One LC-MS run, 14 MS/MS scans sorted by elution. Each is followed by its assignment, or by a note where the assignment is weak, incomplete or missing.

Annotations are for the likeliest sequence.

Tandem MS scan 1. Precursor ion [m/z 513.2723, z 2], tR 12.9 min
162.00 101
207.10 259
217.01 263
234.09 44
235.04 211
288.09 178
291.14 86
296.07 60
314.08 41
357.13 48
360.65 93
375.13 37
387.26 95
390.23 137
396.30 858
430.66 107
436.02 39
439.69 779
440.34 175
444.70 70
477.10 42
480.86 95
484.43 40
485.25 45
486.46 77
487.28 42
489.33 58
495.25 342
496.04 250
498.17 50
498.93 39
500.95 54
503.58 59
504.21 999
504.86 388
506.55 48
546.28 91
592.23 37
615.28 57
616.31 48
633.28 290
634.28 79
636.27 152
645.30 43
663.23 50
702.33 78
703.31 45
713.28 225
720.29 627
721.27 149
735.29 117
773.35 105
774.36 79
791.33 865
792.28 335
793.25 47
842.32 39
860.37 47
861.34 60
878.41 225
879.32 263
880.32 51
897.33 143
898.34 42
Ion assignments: y2 = 234.09; y3 = 291.14; y4 = 390.23; y5 = 546.28; y6 = 633.28; y7 = 720.29; y7^2 = 360.65; y8 = 791.33; y8^2 = 396.30; y9 = 878.41; y9^2 = 439.69; b2 = 235.04; b6 = 636.27; b7 = 735.29; b9 = 879.32; y6-18 = 615.28; y7-18 = 702.33; y8-18 = 773.35; y8-18^2 = 387.26; y9-18 = 860.37; y9-18^2 = 430.66; b3-18 = 288.09; b4-18 = 375.13; a2 = 207.10; b2-18 or y2-17 = 217.01; precursor-18^2 = 504.21; y6 M+1 = 634.28; y7 M+1 = 721.27; b9 M+1 = 880.32
Shortlist:
#1 FSASSRVGSK (confident)
Modified residues: none; Neutral mass: 1024.530 Da

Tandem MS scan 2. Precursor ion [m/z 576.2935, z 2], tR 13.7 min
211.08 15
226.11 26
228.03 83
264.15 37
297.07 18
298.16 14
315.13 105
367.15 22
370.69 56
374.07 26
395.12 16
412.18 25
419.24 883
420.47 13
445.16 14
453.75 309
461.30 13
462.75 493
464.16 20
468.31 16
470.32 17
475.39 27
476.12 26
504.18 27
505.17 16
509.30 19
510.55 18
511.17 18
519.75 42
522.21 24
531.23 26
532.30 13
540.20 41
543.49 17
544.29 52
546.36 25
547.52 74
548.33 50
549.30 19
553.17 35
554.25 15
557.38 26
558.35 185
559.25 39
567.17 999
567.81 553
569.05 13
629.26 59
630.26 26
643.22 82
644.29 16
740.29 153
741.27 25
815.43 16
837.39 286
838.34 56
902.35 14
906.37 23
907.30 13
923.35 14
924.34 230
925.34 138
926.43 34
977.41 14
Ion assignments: y3 = 374.07; y6 = 643.22; y7 = 740.29; y7^2 = 370.69; y8 = 837.39; y8^2 = 419.24; y9 = 924.34; y9^2 = 462.75; y10^2 = 519.75; b2 = 228.03; b3 = 315.13; b4 = 412.18; b10 = 977.41; y9-18^2 = 453.75; precursor-18^2 = 567.17; y6 M+1 = 644.29; y7 M+1 = 741.27; y8 M+1 = 838.34; y9 M+1 = 925.34
Shortlist:
#1 INSPPPGDQAR (confident)
Modified residues: none; Neutral mass: 1150.572 Da

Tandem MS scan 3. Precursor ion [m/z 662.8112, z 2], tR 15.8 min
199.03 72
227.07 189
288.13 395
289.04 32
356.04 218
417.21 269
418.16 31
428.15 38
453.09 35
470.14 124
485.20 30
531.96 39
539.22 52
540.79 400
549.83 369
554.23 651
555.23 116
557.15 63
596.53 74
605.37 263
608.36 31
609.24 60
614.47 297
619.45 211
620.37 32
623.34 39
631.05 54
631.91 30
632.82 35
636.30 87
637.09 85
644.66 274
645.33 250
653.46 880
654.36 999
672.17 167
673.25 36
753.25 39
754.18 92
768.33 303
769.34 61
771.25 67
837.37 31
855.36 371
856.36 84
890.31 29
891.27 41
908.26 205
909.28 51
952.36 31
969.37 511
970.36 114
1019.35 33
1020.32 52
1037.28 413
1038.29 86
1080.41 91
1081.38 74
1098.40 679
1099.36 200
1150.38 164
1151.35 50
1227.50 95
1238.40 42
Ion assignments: y2 = 288.13; y3 = 417.21; y4 = 554.23; y6 = 768.33; y7 = 855.36; y7^2 = 428.15; y8 = 969.37; y8^2 = 485.20; y9 = 1098.40; y9^2 = 549.83; y10 = 1227.50; y10^2 = 614.47; b2 = 227.07; b3 = 356.04; b4 = 470.14; b5 = 557.15; b6 = 672.17; b7 = 771.25; b8 = 908.26; b9 = 1037.28; b10 = 1150.38; y5-17 = 636.30; y7-18 = 837.37; y8-17 = 952.36; y9-18 = 1080.41; y9-18^2 = 540.79; y10-18^2 = 605.37; b4-17 = 453.09; b5-18 = 539.22; b7-18 = 753.25; b7-17 = 754.18; b8-18 = 890.31; b8-17 = 891.27; b9-18 = 1019.35; b9-17 = 1020.32; a2 = 199.03; y3 M+1 = 418.16; y4 M+1 = 555.23; b6 M+1 = 673.25; y6 M+1 = 769.34; y7 M+1 = 856.36; b8 M+1 = 909.28; y8 M+1 = 970.36; b9 M+1 = 1038.29; y9 M+1 = 1099.36; b10 M+1 = 1151.35
Shortlist:
#1 PEENSDVHELR (confident)
Modified residues: none; Neutral mass: 1323.608 Da

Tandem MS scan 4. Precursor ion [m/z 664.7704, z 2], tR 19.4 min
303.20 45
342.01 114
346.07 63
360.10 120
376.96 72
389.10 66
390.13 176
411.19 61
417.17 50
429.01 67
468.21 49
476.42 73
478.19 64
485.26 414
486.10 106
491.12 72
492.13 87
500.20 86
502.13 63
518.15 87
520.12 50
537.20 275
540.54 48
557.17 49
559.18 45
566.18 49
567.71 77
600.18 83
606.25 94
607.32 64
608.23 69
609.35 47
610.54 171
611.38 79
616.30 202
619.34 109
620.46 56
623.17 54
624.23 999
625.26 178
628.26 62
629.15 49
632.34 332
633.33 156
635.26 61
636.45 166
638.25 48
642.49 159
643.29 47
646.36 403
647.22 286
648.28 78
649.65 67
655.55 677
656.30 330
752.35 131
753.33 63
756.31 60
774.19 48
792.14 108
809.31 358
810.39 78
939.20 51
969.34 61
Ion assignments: y2 = 303.20; y3 = 390.13; y4 = 537.20; y5 = 624.23; y6 = 752.35; y7 = 809.31; y8 = 969.34; y8^2 = 485.26; b3 = 360.10; b7 = 792.14; b8 = 939.20; y5-18 = 606.25; b3-18 = 342.01; b4-18 = 502.13; b7-18 = 774.19; a4 = 492.13; precursor-18^2 = 655.55; y5 M+1 = 625.26; y6 M+1 = 753.33; y7 M+1 = 810.39
Shortlist:
#1 C(pyrocam)SEC(cam)GKSFSQR (leaning)
Neutral mass: 1327.526 Da

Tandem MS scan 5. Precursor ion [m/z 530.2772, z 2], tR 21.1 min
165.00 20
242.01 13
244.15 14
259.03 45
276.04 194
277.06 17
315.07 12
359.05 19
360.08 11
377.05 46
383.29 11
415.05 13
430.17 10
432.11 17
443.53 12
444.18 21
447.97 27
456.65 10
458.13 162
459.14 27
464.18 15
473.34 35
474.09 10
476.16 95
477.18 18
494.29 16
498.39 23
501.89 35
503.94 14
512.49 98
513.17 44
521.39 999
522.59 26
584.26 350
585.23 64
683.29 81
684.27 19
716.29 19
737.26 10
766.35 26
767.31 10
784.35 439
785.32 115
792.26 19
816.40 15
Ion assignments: y5 = 584.26; y6 = 683.29; y7 = 784.35; b2 = 276.04; b3 = 377.05; b4 = 476.16; y7-18 = 766.35; b2-17 = 259.03; b4-18 = 458.13; precursor-18^2 = 521.39; b4 M+1 = 477.18; y5 M+1 = 585.23; y7 M+1 = 785.32
Shortlist:
#1 FQTVPENPK (confident)
Modified residues: none; Neutral mass: 1058.540 Da

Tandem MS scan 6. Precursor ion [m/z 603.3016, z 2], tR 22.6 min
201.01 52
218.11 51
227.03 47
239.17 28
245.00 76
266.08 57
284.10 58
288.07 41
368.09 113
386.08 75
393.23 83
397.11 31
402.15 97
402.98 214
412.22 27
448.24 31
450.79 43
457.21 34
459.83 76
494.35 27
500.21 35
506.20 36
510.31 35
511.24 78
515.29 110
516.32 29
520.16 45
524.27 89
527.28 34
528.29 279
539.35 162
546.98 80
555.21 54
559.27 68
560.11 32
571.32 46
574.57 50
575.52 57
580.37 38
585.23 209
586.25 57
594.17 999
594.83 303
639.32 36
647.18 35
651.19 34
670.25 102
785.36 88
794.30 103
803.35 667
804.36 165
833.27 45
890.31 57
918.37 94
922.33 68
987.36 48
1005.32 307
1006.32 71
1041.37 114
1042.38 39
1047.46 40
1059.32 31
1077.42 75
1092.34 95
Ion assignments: y2 = 284.10; y3 = 412.22; y4 = 559.27; y6 = 803.35; y6^2 = 402.15; y7 = 918.37; y8 = 1047.46; y8^2 = 524.27; b3 = 288.07; b4 = 402.98; b5 = 500.21; b6 = 647.18; b7 = 794.30; b8 = 922.33; b9 = 1059.32; y2-18 = 266.08; y6-18 = 785.36; y8-18^2 = 515.29; b9-18 = 1041.37; precursor-18^2 = 594.17; y4 M+1 = 560.11; y6 M+1 = 804.36
Shortlist:
#1 SAEDPFFKHK (confident)
Modified residues: none; Neutral mass: 1204.589 Da

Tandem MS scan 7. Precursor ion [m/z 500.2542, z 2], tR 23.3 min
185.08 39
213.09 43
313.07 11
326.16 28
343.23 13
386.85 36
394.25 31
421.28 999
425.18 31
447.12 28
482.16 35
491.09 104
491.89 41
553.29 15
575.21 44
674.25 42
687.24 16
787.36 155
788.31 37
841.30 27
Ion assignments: y6 = 687.24; y8 = 841.30; y8^2 = 421.28; b4 = 313.07; precursor-18^2 = 491.09
Shortlist:
#1 ASPGPAWASR (doubtful)
Neutral mass: 998.494 Da

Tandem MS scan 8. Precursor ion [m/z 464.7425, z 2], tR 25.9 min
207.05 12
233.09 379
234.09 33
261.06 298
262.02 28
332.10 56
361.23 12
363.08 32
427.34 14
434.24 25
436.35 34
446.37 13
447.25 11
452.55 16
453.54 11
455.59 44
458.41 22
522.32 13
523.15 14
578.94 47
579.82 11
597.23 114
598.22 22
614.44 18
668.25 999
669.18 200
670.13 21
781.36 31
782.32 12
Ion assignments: y2 = 234.09; y4 = 434.24; y5 = 597.23; y6 = 668.25; y7 = 781.36; b2 = 261.06; b3 = 332.10; a2 = 233.09; y5 M+1 = 598.22; y6 M+1 = 669.18
Shortlist:
#1 FLAYEASK (confident)
Modified residues: none; Neutral mass: 927.470 Da

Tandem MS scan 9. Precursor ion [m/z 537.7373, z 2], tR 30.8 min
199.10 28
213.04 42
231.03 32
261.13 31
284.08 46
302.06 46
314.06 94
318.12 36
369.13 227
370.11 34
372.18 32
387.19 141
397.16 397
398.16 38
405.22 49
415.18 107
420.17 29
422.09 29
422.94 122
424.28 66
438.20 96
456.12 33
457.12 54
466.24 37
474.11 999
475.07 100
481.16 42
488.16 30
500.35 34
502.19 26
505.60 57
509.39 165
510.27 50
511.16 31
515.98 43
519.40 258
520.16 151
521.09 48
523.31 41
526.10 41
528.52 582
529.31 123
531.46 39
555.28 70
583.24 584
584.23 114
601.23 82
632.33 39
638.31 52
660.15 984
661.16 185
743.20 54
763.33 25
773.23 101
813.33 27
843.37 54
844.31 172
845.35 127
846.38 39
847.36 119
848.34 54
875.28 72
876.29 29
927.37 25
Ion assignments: y3 = 314.06; y4 = 474.11; y5 = 660.15; y6 = 773.23; y7 = 844.31; y7^2 = 422.94; b2 = 231.03; b3 = 302.06; b4 = 415.18; b5 = 601.23; y4-18 = 456.12; y8-18 = 927.37; b3-18 = 284.08; b4-18 = 397.16; b5-18 = 583.24; b6-18 = 743.20; y6^2 or a4 = 387.19; precursor-18^2 = 528.52; b4-18 M+1 = 398.16; y4 M+1 = 475.07; b5-18 M+1 = 584.23; y5 M+1 = 661.16
Shortlist:
#1 ETALWC(cam)TGH (confident)
Modified residues: carbamidomethylation on C6; Neutral mass: 1073.460 Da

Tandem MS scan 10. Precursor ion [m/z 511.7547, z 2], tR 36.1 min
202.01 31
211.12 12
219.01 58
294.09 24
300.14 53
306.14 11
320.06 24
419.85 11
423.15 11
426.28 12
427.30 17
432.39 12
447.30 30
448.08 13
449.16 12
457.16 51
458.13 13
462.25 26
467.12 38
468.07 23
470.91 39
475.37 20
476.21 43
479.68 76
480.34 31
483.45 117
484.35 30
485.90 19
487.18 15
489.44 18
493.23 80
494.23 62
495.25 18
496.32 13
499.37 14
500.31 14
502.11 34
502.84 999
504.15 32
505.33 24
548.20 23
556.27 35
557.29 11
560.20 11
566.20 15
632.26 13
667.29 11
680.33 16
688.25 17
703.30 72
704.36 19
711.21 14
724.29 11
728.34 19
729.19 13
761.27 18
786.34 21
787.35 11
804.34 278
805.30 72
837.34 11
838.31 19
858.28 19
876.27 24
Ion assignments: y2 = 294.09; y3 = 457.16; y4 = 556.27; y5 = 703.30; y6 = 804.34; y7^2 = 476.21; b2 = 219.01; b3 = 320.06; b4 = 467.12; b7 = 876.27; y6-18 = 786.34; b2-17 = 202.01; b5-18 = 548.20; precursor-18^2 = 502.84; y3 M+1 = 458.13; y4 M+1 = 557.29; y5 M+1 = 704.36; y6 M+1 = 805.30
Shortlist:
#1 AM(ox)TFVYFK (confident)
Modified residues: oxidation on M2; Neutral mass: 1021.495 Da

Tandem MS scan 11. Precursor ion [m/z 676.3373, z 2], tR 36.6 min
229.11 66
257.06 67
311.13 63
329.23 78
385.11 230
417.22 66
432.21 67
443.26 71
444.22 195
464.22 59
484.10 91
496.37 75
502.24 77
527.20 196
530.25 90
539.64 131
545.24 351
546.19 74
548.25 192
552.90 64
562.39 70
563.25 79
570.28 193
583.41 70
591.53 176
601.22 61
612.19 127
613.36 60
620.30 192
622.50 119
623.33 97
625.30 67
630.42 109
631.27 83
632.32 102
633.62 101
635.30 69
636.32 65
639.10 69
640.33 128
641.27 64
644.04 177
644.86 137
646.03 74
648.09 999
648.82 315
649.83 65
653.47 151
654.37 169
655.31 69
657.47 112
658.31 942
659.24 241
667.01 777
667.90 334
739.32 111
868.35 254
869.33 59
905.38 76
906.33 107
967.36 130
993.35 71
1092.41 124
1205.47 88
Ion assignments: y4 = 496.37; y5 = 625.30; y6 = 739.32; y7 = 868.35; y8 = 967.36; y9^2 = 548.25; b2 = 257.06; b3 = 385.11; b4 = 484.10; b8 = 993.35; b9 = 1092.41; b10 = 1205.47; a2 = 229.11; precursor-18^2 = 667.01; y7 M+1 = 869.33
Shortlist:
#1 C(pyrocam)LQVENEHVLK (leaning)
Neutral mass: 1350.660 Da

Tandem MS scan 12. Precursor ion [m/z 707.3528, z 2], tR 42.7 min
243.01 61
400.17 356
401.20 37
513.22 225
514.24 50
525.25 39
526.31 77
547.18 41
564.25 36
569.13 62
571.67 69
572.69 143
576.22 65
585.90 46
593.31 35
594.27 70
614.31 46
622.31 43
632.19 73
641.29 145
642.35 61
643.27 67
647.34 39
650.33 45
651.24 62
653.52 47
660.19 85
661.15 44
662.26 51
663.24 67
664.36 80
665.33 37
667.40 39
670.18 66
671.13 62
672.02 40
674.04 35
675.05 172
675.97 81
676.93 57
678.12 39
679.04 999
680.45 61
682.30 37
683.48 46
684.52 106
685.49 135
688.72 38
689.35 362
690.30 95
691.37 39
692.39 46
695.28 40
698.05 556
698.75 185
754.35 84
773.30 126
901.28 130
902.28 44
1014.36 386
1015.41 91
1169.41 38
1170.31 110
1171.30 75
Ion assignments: y3 = 400.17; y4 = 513.22; y5 = 641.29; y6 = 754.35; y9^2 = 594.27; b4 = 547.18; b5 = 660.19; b6 = 773.30; b7 = 901.28; b8 = 1014.36; a5 = 632.19; precursor-18^2 = 698.05; y3 M+1 = 401.20; y5 M+1 = 642.35; b5 M+1 = 661.15; b7 M+1 = 902.28; b8 M+1 = 1015.41
Shortlist:
#1 (+26)-EAC(cam)C(cam)LLQLPQR (fairly confident)
Modified residues: an acetaldehyde adduct on the N-terminus, carbamidomethylation on C3 and carbamidomethylation on C4; Neutral mass: 1412.691 Da

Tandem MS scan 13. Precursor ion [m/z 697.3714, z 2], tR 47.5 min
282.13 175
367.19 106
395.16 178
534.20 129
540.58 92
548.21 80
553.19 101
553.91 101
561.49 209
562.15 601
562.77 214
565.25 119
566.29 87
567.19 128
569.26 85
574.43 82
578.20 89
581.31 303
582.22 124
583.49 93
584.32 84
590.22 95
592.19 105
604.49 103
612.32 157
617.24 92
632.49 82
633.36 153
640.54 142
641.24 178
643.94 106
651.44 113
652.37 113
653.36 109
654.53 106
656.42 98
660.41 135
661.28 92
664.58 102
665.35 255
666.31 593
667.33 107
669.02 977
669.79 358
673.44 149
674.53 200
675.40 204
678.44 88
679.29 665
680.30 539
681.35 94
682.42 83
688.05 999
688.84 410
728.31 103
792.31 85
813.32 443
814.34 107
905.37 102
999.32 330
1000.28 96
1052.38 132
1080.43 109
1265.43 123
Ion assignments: y4 = 569.26; y5 = 666.31; y6 = 813.32; y7 = 999.32; b3 = 282.13; b4 = 395.16; b5 = 581.31; b6 = 728.31; a4 = 367.19; precursor-18^2 = 688.05; b5 M+1 = 582.22; y5 M+1 = 667.33; y6 M+1 = 814.34; y7 M+1 = 1000.28
Shortlist:
#1 (+26)-LAALWFPEHQR (tentative)
Neutral mass: 1392.728 Da

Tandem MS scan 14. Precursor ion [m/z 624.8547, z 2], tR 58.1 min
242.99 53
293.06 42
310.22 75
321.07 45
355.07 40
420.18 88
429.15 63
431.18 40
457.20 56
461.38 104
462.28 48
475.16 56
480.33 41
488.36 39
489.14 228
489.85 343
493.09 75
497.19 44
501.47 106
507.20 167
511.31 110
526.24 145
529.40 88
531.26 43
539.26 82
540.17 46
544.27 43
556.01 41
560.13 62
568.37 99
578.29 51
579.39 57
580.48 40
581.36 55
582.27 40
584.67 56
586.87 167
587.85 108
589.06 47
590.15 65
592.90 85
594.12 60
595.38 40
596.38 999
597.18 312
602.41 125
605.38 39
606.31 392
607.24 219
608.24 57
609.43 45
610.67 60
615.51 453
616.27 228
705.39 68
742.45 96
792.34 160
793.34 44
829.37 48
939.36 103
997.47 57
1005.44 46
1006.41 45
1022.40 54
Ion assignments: no ion series assigned
Shortlist: unknown
Neutral mass: 1247.695 Da

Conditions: Conditions of this sample: run type: standard; material: synthetic tryptic peptide pool. For these measurements the instrument was Orbitrap Fusion ETD and fragmentation was done by CID. Expect fragment mass errors of up to 0.5 m/z. Sample: chemically synthesised peptides.